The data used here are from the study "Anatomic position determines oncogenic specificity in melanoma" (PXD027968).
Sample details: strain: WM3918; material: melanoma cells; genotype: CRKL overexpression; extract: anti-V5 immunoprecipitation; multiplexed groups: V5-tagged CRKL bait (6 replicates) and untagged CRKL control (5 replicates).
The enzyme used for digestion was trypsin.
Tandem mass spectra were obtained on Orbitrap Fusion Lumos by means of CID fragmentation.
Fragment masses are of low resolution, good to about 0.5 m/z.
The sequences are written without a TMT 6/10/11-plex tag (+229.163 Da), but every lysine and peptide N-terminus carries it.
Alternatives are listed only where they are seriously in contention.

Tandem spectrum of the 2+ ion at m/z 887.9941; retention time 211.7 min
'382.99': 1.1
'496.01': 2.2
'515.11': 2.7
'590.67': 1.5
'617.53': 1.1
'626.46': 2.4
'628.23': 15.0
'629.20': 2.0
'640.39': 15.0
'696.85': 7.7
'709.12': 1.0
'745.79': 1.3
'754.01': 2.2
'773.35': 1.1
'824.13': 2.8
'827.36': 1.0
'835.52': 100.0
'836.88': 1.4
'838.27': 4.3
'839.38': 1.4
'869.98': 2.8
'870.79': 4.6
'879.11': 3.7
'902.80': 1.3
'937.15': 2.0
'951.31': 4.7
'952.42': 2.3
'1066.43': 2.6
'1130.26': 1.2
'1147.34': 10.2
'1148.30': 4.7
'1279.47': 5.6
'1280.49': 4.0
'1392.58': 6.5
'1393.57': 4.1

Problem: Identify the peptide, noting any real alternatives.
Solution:
* GLDIPLLDNVINYS | 99%

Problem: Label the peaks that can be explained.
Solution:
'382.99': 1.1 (unassigned)
'496.01': 2.2 (y4)
'515.11': 2.7 (b3)
'590.67': 1.5 (unassigned)
'617.53': 1.1 (unassigned)
'626.46': 2.4 (unassigned)
'628.23': 15.0 (b4)
'629.20': 2.0 (b4 isotope)
'640.39': 15.0 (unassigned)
'696.85': 7.7 (unassigned)
'709.12': 1.0 (y6)
'745.79': 1.3 (unassigned)
'754.01': 2.2 (unassigned)
'773.35': 1.1 (unassigned)
'824.13': 2.8 (y7)
'827.36': 1.0 (unassigned)
'835.52': 100.0 (unassigned)
'836.88': 1.4 (unassigned)
'838.27': 4.3 (b6)
'839.38': 1.4 (b6 isotope)
'869.98': 2.8 (unassigned)
'870.79': 4.6 (unassigned)
'879.11': 3.7 (unassigned)
'902.80': 1.3 (unassigned)
'937.15': 2.0 (y8)
'951.31': 4.7 (b7)
'952.42': 2.3 (b7 isotope)
'1066.43': 2.6 (b8)
'1130.26': 1.2 (unassigned)
'1147.34': 10.2 (y10)
'1148.30': 4.7 (y10 isotope)
'1279.47': 5.6 (b10)
'1280.49': 4.0 (b10 isotope)
'1392.58': 6.5 (b11)
'1393.57': 4.1 (b11 isotope)

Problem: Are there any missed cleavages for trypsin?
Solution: No missed sites.

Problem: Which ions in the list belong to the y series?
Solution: y4, y6, y7, y8 and y10.

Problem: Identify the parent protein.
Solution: ATP-dependent RNA helicase DDX54 (DDX54, Q8TDD1), residues 401 to 414.